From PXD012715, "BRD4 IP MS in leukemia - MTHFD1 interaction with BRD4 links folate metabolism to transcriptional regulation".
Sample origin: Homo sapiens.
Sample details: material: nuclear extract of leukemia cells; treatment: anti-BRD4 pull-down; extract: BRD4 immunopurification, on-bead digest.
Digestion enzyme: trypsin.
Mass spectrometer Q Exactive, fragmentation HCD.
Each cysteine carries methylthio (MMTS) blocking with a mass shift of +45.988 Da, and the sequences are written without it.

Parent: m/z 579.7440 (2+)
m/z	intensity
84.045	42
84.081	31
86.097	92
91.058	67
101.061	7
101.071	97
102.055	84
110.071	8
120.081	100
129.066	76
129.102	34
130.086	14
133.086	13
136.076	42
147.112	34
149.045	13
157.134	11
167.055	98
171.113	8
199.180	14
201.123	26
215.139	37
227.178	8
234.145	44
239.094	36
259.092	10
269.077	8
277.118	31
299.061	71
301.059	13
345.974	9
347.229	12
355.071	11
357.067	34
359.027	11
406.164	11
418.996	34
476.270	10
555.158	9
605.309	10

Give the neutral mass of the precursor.
Result 1157.473 Da; calc: (m/z − 1.00728) × 2.

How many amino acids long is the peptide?
Peptide length = 10 residues.

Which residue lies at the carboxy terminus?
Lysine, K.

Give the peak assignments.
mz,ion
120.081,F immonium
101.071,a2
86.097,L/I immonium
102.055,E immonium
129.066,b2
234.145,y2
84.045,E-H2O immonium
147.112,y1
129.102,y1-H2O
84.081,K-NH3 immonium
130.086,y1-NH3
347.229,y3
476.270,y4
605.309,y5
555.158,internal ECFE

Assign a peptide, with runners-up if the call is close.
- GAECFEELSK [0.99]

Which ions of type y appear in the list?
y1, y2, y3, y4 and y5.

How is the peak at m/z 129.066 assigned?
The ion observed at m/z 129.066 is b2. It represents the first 2 residues (GA), charge 1+.

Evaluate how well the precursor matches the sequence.
The mass error is +0.1 ppm, as the calculated m/z is 579.7439.